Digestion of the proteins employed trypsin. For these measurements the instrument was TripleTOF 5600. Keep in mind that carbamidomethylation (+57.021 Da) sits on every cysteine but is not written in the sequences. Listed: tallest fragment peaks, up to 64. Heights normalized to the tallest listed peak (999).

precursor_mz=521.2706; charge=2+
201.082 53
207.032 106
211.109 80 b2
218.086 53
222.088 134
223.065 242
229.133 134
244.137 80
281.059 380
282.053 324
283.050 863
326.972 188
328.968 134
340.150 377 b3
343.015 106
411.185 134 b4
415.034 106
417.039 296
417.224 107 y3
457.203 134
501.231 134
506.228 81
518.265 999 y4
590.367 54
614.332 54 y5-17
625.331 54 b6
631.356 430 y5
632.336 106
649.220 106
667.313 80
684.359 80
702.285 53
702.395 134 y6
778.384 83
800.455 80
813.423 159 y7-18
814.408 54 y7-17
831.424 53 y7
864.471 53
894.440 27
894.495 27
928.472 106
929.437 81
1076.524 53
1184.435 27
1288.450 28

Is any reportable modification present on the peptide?
Yes, this peptide carries cyclisation to pyroglutamate on the N-terminus.

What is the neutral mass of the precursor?
In daltons, 1040.527, from (m/z − 1.00728) × 2.

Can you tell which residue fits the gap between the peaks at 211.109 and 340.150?
With a residue mass of 129.043, glutamate (E) matches the gap of 129.041.

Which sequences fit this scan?
1. (pyro)-QVEALTNQR (near certain)

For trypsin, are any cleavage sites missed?
Zero missed sites.

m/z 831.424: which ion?
The m/z 831.424 peak is y7, meaning the last 7 residues (EALTNQR), charge 1+.

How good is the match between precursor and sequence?
m/z calculated: 521.2698. Resulting error: +1.5 ppm.